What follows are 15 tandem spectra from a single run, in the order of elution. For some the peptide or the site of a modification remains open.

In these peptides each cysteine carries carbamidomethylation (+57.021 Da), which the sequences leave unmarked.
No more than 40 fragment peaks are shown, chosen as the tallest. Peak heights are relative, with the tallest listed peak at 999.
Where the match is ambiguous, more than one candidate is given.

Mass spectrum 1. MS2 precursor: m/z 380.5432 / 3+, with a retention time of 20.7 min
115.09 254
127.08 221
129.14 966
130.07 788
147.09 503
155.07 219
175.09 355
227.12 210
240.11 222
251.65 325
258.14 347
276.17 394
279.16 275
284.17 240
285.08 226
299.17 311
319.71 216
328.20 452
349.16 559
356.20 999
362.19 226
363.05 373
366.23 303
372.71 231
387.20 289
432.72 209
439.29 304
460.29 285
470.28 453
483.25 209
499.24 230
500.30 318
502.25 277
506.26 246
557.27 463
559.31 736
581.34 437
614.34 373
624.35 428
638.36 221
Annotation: 147.09 is y1 +K; 276.17 is y2 +E; 502.25 is y4 +PE; 251.65 is y4^2; 559.31 is y5 +G; 499.24 is y9^2; 299.17 is b2 +[Carbamyl]-VR; 356.20 is b3 +G; 227.12 is b4^2 +P; 581.34 is b5 +K; 638.36 is b6 +G; 319.71 is b6^2; 432.72 is b8^2 +PE; 129.14 is y1-H2O; 387.20 is y3-H2O; 115.09 is a1; 328.20 is a3
Match: [Carbamyl]-VRGPKGPEEK
How sure: 0.90
Calculated monoisotopic mass: 1138.6095 Da; Bonds covered: 8 of 9; Residues whose order the peaks leave open: P7-E8

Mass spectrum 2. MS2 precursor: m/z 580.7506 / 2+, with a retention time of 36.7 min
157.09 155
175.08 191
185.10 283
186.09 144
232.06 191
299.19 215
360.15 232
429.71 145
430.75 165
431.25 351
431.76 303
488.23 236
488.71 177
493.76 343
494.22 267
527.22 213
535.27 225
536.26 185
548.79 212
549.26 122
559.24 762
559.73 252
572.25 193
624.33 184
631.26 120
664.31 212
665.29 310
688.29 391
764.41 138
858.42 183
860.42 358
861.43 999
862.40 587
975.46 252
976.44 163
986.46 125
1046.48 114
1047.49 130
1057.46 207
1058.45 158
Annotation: 494.22 is y4; 631.26 is y5 +H; 688.29 is y6 +G; 858.42 is y8 +GL; 429.71 is y8^2; 986.46 is y10 +GA; 232.06 is b2 +[Carbamyl]-MG; 360.15 is b4 +AG; 157.09 is y1-H2O; 175.08 is b1 or y1; 493.76 is y10^2 or b10^2
Match: [Carbamyl]-MGAGLGHGM[Oxidation]DR
How sure: 0.80

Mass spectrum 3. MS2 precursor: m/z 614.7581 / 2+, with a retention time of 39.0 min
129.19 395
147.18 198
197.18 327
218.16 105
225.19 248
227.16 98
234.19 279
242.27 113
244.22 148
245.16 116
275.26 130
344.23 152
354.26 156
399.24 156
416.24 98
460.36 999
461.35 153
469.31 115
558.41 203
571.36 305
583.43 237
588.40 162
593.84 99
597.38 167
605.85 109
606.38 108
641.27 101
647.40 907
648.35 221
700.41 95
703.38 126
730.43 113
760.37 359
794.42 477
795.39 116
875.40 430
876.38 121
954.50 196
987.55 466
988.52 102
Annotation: 147.18 is y1 +K; 647.40 is y6; 794.42 is y7 +F; 954.50 is y8 +C; 275.26 is b3 +[Carbamyl]-SSG; 129.19 is y1-H2O; 218.16 is b2 or y2; 605.85 is precursor-H2O^2; 648.35 is y6 iso1; 795.39 is y7 iso1
Match: [Carbamyl]-SSGCFPNM[Oxidation]AAK
How sure: 0.65

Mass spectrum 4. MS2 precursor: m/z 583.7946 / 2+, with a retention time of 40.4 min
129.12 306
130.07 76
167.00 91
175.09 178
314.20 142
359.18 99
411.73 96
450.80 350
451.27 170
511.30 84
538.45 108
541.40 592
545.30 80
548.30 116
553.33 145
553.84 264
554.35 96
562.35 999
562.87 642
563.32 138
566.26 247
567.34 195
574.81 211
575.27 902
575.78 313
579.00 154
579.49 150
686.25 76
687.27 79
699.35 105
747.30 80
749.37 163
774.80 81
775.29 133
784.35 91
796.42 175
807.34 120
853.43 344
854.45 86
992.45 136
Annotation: 175.09 is y1 +R; 699.35 is y6; 796.42 is y7 +P; 853.43 is y8 +G; 314.20 is b2 +[Carbamyl]-NR; 749.37 is b7; 992.45 is b9 +WG; 451.27 is b4-NH3; 548.30 is b5-NH3; 575.27 is precursor-H2O^2; 854.45 is y8 iso1
Match: [Carbamyl]-NRGPPPSWGR
How sure: 0.55

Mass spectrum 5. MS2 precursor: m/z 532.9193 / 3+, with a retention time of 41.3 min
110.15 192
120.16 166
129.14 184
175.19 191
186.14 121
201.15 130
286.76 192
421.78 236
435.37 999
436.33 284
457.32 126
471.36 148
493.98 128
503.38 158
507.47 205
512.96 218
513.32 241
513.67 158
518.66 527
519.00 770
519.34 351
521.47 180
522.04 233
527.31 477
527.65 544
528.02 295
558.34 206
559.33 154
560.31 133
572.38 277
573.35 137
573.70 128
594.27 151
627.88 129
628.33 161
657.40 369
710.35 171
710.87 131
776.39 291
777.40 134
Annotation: 175.19 is y1 +R; 435.37 is y3 +PY; 572.38 is y4 +H; 286.76 is y4^2; 776.39 is y6 +GF; 627.88 is y10^2; 594.27 is b5; 513.32 is b9^2; 201.15 is a2; 527.31 is precursor-H2O^3; 110.15 is Imm-H; 120.16 is Imm-F; 436.33 is y3 iso1; 573.35 is y4 iso1; 777.40 is y6 iso1
Match: [Carbamyl]-GQNHNVQGFHPYR
How sure: 0.60

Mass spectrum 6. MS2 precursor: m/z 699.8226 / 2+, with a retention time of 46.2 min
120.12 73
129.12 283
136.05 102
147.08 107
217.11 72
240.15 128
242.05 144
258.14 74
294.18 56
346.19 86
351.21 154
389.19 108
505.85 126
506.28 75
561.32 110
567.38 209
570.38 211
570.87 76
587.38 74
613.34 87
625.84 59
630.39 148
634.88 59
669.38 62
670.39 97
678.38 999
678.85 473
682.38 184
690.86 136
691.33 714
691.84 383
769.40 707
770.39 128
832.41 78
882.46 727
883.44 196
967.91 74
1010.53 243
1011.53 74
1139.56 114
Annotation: 147.08 is y1 +K; 294.18 is y2 +F; 351.21 is y3 +G; 567.38 is y5 +SE; 682.38 is y6 +D; 769.40 is y7 +S; 882.46 is y8 +I; 1010.53 is y9 +K; 505.85 is y9^2; 1139.56 is y10 +E; 570.38 is y10^2; 634.88 is y11^2 +E; 389.19 is b3 +[Carbamyl]-SEE; 630.39 is b5 +KI; 832.41 is b7 +SD; 129.12 is y1-H2O; 561.32 is y10-H2O^2; 625.84 is y11-H2O^2; 242.05 is b2-H2O; 613.34 is b5-NH3; 690.86 is precursor-H2O^2; 120.12 is Imm-F; 770.39 is y7 iso1; 883.44 is y8 iso1; 1011.53 is y9 iso1
Match: [Carbamyl]-SEEKISDSEGFK
How sure: 0.85
Calculated monoisotopic mass: 1397.6311 Da; Bonds covered: 10 of 11; Residues whose order the peaks leave open: S8-E9

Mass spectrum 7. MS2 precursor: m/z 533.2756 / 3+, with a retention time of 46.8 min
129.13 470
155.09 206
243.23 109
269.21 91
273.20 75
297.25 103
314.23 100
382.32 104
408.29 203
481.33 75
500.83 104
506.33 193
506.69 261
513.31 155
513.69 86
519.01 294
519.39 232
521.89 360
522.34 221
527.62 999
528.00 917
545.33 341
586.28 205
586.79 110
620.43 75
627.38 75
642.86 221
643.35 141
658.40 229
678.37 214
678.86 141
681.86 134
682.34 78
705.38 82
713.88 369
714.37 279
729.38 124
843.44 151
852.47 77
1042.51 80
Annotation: 408.29 is y3 +NM[Oxidation]K; 545.33 is y4 +H; 273.20 is y4^2; 658.40 is y5 +L; 729.38 is y6 +A; 843.44 is y7 +N; 1042.51 is y9 +AQ; 521.89 is y9^2; 586.28 is y10^2 +E; 642.86 is y11^2 +L; 678.37 is y12^2 +A; 713.88 is y13^2 +A; 243.23 is b2 +[Carbamyl]-KA; 314.23 is b3 +A; 627.38 is b6 +LEA; 129.13 is y1-H2O; 297.25 is b3-NH3; 852.47 is b8-NH3
Match: [Carbamyl]-KAALEAQNALHNM[Oxidation]K
How sure: 0.65
Alternatives: K[Carbamyl]AALEAQNALHNM[Oxidation]K - 0.25
Same sequence; the site is what is uncertain.

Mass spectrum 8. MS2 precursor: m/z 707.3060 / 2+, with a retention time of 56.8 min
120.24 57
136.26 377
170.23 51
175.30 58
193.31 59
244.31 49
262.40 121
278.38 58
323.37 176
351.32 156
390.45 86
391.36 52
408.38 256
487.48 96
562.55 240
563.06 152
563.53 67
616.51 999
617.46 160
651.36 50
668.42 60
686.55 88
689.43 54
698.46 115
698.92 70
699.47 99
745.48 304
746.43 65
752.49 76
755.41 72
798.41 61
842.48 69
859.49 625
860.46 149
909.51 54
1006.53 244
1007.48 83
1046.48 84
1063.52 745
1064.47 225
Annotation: 175.30 is y1 +R; 262.40 is y2 +S; 390.45 is y3 +Q; 616.51 is y5 +PE; 745.48 is y6 +E; 859.49 is y7 +N; 1063.52 is y9 +GF; 351.32 is b3 +[Carbamyl]-SGY; 408.38 is b4 +G; 798.41 is b7 +FNE; 244.31 is y2-H2O; 842.48 is y7-NH3; 1046.48 is y9-NH3; 170.23 is b2-H2O; 651.36 is b6-H2O; 323.37 is a3; 1006.53 is y8 or b9-H2O; 698.46 is precursor-H2O^2; 120.24 is Imm-F; 136.26 is Imm-Y; 617.46 is y5 iso1; 746.43 is y6 iso1; 860.46 is y7 iso1; 1064.47 is y9 iso1
Match: [Carbamyl]-SGYGFNEPEQSR
How sure: 0.90
Calculated monoisotopic mass: 1412.5957 Da; Bonds covered: 8 of 11; Residues whose order the peaks leave open: S1-Y3, P8-E9

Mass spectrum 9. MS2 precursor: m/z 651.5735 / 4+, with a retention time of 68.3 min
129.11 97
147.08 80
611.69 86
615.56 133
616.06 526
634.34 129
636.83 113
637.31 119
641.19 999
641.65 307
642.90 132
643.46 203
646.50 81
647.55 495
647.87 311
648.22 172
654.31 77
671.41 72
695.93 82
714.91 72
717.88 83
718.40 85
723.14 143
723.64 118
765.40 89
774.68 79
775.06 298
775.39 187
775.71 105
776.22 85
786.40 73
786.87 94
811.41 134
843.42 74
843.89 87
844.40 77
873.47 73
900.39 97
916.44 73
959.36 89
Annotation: 147.08 is y1 +K; 654.31 is y12^2; 717.88 is y13^2 +Q; 786.87 is y14^2 +H; 843.89 is y15^2 +N; 775.06 is y21^3; 695.93 is b19^3; 129.11 is y1-H2O; 900.39 is b8-H2O or y16^2
Match: [Carbamyl]-THGVHMVLNHQGRPSGDAFIQMK
How sure: 0.50

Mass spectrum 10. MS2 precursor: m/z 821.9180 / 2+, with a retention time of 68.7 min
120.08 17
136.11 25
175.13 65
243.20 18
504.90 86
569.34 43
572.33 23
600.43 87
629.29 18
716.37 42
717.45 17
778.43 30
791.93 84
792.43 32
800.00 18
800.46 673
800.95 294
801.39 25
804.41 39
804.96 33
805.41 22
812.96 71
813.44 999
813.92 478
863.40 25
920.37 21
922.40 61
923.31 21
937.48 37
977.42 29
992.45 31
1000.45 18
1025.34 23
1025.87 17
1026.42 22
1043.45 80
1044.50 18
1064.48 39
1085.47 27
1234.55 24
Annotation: 175.13 is y1 +R; 600.43 is y5; 504.90 is y8^2 +HRD; 569.34 is y9^2 +E; 1043.45 is b8; 1025.34 is b8-H2O; 812.96 is precursor-H2O^2; 120.08 is Imm-F; 1044.50 is b8 iso1
Match: [Carbamyl]-FVSEEHRDLALQR
How sure: 0.35

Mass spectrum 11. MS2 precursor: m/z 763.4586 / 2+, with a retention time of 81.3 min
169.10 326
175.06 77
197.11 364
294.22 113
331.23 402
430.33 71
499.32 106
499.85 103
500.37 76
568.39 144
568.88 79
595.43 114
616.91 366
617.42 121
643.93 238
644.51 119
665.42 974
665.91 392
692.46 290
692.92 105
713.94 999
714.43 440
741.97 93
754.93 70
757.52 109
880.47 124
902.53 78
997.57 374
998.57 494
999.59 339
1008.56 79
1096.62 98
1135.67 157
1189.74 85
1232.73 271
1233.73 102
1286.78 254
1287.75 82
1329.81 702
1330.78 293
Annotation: 331.23 is y3 +PSK; 430.33 is y4 +V; 757.52 is y7 +R[Deamidated]AV; 1135.67 is y11; 568.39 is y11^2; 1232.73 is y12 +P; 616.91 is y12^2; 1329.81 is y13 +P; 665.42 is y13^2; 713.94 is y14^2 +P; 197.11 is b2 +VP; 294.22 is b3 +P; 997.57 is b10; 499.32 is b10^2; 1096.62 is b11 +V; 169.10 is a2; 1233.73 is y12 iso1; 1330.78 is y13 iso1
Match: VPPPPPIAR[Deamidated]AVVPSK
How sure: 0.70

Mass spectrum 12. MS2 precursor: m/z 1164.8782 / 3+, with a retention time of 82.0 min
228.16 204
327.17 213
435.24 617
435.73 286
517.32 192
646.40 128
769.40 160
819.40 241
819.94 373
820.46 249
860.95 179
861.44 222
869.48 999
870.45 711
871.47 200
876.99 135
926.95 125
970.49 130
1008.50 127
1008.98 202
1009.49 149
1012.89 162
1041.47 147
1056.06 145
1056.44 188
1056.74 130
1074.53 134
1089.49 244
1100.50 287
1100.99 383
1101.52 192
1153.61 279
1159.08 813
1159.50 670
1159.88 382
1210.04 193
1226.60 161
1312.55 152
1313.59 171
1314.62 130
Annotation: 869.48 is y8; 435.24 is y8^2; 1041.47 is y10 +GD; 1226.60 is y12 +GQ; 1313.59 is y13 +S; 819.40 is y16^2 +PNL; 926.95 is y18^2 +TN; 1008.50 is y19^2 +Y; 1159.08 is y21^2 +WD; 1210.04 is y22^2 +T; 1056.06 is y28^3; 228.16 is b2 +LN; 327.17 is b3 +V; 1074.53 is b9; 820.46 is b13^2; 1312.55 is b23^2; 1056.44 is b9-H2O; 870.45 is y8 iso1; 1314.62 is y13 iso1
Match: LNVFKNDQDTWDYTNPNLSGQGDPGSNPNKR isolated at M+1
How sure: 0.40
Alternatives: LNVFKNDQDTWDYTNPN[Deamidated]LSGQGDPGSNPNKR - 0.25; LNVFKNDQDTWDYTN[Deamidated]PNLSGQGDPGSNPNKR - 0.15

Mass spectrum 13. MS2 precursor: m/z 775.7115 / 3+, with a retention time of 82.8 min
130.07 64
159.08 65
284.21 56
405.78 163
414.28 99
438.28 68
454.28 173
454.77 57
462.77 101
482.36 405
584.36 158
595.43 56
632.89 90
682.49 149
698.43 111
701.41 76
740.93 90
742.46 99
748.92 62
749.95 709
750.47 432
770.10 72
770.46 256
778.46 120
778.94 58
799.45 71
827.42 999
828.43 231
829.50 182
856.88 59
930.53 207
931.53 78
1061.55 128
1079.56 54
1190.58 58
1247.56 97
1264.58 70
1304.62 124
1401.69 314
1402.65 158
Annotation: 284.21 is y2 +HK; 482.36 is y4 +PT; 595.43 is y5 +I; 682.49 is y6 +S; 829.50 is y7 +F; 930.53 is y8 +T; 1061.55 is y9 +M; 1190.58 is y10 +E; 1247.56 is y11 +G; 1304.62 is y12 +G; 1401.69 is y13 +P; 701.41 is y13^2; 749.95 is y14^2 +P; 778.46 is y15^2 +G; 584.36 is b6; 770.46 is b7 +W; 827.42 is b8 +G; 414.28 is b8^2; 462.77 is b9^2 +P; 1264.58 is b13; 632.89 is b13^2; 698.43 is b14^2 +M; 748.92 is b15^2 +T; 130.07 is y1-NH3; 740.93 is y14-H2O^2; 856.88 is b17-H2O^2; 742.46 is a7; 799.45 is a8; 159.08 is Imm-W; 828.43 is b8 iso1; 931.53 is y8 iso1; 1402.65 is y13 iso1
Match: GR[Methyl]GQGNWGPPGGEMTFSIPTHK
How sure: 0.80

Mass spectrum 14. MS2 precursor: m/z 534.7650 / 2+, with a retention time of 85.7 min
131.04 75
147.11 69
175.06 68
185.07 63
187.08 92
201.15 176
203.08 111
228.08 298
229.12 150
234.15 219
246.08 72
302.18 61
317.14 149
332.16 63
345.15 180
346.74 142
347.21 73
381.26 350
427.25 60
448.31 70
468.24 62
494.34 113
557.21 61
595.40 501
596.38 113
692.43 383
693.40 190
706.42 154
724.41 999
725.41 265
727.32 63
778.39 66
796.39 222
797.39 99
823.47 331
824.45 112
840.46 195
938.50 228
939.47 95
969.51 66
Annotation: 147.11 is y1 +K; 234.15 is y2 +S; 381.26 is y3 +F; 494.34 is y4 +I; 595.40 is y5 +T; 724.41 is y6 +E; 823.47 is y7 +V; 938.50 is y8 +D; 131.04 is b1 +[Carbamyl]-S; 246.08 is b2 +D; 345.15 is b3 +V; 706.42 is y6-H2O; 228.08 is b2-H2O; 557.21 is b5-H2O; 317.14 is a3; 596.38 is y5 iso1; 725.41 is y6 iso1; 824.45 is y7 iso1; 939.47 is y8 iso1
Match: [Carbamyl]-SDVETIFSK
How sure: 0.85
Calculated monoisotopic mass: 1067.5135 Da; Bonds covered: 8 of 8; Residues whose order the peaks leave open: none

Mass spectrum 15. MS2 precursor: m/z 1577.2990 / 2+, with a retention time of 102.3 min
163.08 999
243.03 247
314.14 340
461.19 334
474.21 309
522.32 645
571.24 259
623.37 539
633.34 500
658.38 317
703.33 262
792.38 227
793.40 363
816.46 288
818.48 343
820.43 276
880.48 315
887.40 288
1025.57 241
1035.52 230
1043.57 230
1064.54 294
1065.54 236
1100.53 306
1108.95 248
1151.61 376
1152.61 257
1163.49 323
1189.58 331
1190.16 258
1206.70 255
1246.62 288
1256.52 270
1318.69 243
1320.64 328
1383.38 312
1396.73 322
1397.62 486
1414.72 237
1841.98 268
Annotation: 522.32 is y4; 623.37 is y5 +T; 793.40 is y7 +AV; 880.48 is y8 +S; 1043.57 is y9 +Y; 1206.70 is y10 +Y; 1320.64 is y11 +N; 243.03 is b2 +NQ; 314.14 is b3 +A; 461.19 is b4 +F; 703.33 is b6 +LE; 816.46 is b7 +L; 887.40 is b8 +A; 1246.62 is b11 +TEE; 1025.57 is y9-H2O; 1189.58 is y10-NH3; 1100.53 is b10-NH3
Match: NQAFLELATEEAAITMVNYYSAVTPHLR isolated at M+1
How sure: 0.99
Calculated monoisotopic mass: 3151.5648 Da; Bonds covered: 14 of 27; Residues whose order the peaks leave open: N1-Q2, L5-E6, T9-E11, A12-V17, A22-V23, P25-R28

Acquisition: The sample analysed here came from Homo sapiens. Cleaved with trypsin. The fragmentation method was HCD, and the measurements were made on Orbitrap Fusion Lumos. Fragment tolerance: 0.5 m/z.